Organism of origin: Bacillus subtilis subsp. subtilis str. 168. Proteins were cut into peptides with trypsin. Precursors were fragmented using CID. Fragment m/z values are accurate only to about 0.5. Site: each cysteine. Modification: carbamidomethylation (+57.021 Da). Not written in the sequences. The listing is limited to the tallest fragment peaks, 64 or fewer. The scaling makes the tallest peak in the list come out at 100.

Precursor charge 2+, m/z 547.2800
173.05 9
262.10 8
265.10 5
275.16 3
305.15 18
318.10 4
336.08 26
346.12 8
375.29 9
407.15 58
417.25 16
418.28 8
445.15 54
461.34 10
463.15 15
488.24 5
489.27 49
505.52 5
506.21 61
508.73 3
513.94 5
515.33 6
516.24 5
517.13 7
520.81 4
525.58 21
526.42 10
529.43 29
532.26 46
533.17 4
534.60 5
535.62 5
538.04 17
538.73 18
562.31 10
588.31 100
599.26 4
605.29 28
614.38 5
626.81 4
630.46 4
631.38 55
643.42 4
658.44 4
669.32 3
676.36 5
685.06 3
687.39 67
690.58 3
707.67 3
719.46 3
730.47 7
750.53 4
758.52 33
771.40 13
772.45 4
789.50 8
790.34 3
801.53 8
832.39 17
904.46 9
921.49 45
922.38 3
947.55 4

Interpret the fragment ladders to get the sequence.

The precursor appears at m/z 547.2800 with charge 2+; its neutral mass is 1092.545 Da.

Beginning at water plus a proton (19.018), read the y ions from the C-terminus:
y2 262.10: +243.08 = tentatively D + K/Q, or E + N, or G + W, or R + S, order unknown
y3 375.29: +113.19 = L/I
y4 489.27: +113.98 = N
y5 588.31: +99.04 = V
y6 687.39: +99.08 = V
y7 758.52: +71.13 = A
y8 921.49: +162.97 = Y
Last y ion to MH+: 172.06 = tentatively A + T, or D + G, order unknown

From the N-terminus, the b series, with one proton (1.007) as its origin:
b ion 173.05: +172.04 = tentatively A + T, or D + G, order unknown
b ion 336.08: +163.03 = Y
b ion 407.15: +71.07 = A
b ion 506.21: +99.06 = V
b ion 605.29: +99.08 = V
b ion 719.46: +114.17 = N
b ion 832.39: +112.93 = L/I
b ion 947.55: +115.16 = D
Mass difference, last b ion to MH+ minus H2O: 127.99 = K/Q

Reading, N- to C-terminus: [gap 172.04]YAVVNLD(K/Q) (unresolved stretches are given as masses). Leu and Ile weigh the same, so both are written L.

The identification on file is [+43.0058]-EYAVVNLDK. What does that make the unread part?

172.04 Da is [+43.0058]-E, whose residues add up to 172.048.
Calculated mass 1092.545 Da; observed 1092.545 Da.

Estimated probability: 0.90
Assigned peaks:
mz,ion
173.05,b1
262.10,y2
318.10,b2-H2O
336.08,b2
375.29,y3
407.15,b3
461.34,y8++
488.24,b4-H2O
489.27,y4
506.21,b4
588.31,y5
605.29,b5
669.32,y6-H2O
687.39,y6
719.46,b6
758.52,y7
832.39,b7
904.46,y8-NH3
921.49,y8
922.38,y8 13C
947.55,b8